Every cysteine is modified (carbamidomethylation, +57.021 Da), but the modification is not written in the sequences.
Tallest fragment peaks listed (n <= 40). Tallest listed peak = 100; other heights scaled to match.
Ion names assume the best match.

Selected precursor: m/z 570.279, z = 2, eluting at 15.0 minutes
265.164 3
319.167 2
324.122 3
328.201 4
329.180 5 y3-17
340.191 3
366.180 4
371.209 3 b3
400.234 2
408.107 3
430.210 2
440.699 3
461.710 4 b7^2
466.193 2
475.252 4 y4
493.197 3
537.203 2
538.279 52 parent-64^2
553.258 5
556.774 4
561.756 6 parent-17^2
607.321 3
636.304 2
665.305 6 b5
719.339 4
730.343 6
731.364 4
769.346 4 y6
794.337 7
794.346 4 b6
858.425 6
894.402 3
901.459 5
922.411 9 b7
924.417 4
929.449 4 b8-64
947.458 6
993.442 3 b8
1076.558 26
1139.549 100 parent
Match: VRDM(ox)FEQAK
ID confidence: probable
Molecular formula: C48H78N14O16S; Calculated monoisotopic mass: 1138.5441 Da; Cleavages seen: 5 of 8; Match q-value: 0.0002; From protein: ATP-dependent zinc metalloprotease FtsH (ftsH, B8H444); Residues: 232-240; Neutral mass: 1138.543 Da

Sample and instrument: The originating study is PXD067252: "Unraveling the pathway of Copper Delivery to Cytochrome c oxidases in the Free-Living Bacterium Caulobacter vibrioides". The origin of the sample is Caulobacter vibrioides NA1000. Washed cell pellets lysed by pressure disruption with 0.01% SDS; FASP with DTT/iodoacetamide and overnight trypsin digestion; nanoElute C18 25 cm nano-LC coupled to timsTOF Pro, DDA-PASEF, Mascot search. The sample: strain: NA1000; material: whole cells. Proteolysis was carried out with trypsin. For these measurements the instrument was timsTOF Pro.